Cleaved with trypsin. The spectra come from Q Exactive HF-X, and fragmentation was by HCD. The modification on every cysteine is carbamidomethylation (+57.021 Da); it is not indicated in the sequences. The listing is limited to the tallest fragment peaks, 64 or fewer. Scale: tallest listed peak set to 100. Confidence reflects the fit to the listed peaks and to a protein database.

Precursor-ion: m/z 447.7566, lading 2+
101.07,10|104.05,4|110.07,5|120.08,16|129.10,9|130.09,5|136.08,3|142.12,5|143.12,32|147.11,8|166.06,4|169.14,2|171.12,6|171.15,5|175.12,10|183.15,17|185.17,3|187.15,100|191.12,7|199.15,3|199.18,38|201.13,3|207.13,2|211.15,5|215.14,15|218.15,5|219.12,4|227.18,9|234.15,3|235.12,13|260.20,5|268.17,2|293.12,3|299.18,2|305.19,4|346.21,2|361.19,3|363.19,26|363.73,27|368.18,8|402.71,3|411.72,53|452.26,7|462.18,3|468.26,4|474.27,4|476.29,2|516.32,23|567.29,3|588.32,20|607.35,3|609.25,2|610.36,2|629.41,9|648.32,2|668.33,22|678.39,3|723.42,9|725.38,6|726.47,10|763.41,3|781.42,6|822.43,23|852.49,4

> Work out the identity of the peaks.
147.11 is y1 | 218.15 is y2 | 305.19 is y3 | 452.26 is y4 | 567.29 is y5 | 668.33 is y6 | 781.42 is y7 | 227.18 is b2 | 129.10 is y1-H2O | 130.09 is y1-NH3 | 201.13 is y2-NH3 | 763.41 is y7-H2O | 199.18 is a2 | 120.08 is immonium F

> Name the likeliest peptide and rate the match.
#1 LLTDFSAK: 99%